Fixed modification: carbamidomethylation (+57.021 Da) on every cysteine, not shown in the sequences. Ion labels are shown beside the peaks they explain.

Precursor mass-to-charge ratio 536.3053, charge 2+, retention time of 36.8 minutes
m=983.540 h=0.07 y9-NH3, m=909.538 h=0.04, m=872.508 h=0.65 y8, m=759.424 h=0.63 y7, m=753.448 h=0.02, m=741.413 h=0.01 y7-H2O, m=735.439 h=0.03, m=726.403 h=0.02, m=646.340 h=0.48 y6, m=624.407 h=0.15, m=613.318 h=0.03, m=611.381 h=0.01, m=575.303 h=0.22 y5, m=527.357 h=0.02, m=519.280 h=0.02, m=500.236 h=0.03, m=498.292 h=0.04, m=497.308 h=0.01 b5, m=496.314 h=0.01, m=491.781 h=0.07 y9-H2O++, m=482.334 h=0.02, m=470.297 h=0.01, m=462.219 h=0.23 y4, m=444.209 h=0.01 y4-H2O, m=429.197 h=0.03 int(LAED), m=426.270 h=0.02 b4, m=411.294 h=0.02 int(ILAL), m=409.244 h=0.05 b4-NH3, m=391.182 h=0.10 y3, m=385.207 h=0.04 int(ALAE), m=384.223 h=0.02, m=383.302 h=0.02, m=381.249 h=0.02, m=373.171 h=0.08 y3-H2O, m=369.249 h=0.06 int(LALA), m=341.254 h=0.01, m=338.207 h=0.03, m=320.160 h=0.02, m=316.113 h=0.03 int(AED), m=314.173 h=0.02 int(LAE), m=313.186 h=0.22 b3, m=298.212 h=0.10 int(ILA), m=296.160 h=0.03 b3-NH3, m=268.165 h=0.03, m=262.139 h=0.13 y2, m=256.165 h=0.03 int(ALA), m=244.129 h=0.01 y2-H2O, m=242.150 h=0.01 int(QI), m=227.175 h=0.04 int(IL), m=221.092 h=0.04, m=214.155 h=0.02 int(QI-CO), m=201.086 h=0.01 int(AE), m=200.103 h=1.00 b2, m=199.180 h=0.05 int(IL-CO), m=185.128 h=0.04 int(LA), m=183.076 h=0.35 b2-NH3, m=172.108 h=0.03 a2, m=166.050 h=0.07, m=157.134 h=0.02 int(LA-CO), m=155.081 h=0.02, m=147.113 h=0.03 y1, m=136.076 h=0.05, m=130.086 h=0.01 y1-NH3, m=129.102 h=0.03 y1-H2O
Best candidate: AQILALAEDK
Est. probability: 0.99
Chemical formula: C47H82N12O16
Calculated mass: 1070.5972 Da
Precursor error: -1.1 ppm
Intensity explained: 87%
Bond coverage: 8 of 9
Order not fixed by the main ion series: A1-Q2
Likely interfering peptide: YGVEPPGLIK [z=2] - b2 221.09, b3 320.16, y5 527.36, y6 624.41, y7 753.45, y9 909.54

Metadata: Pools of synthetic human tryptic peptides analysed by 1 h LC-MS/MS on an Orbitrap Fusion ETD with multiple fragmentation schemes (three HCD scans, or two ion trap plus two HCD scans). Fragmentation was done with HCD. The peptides are synthetic standards.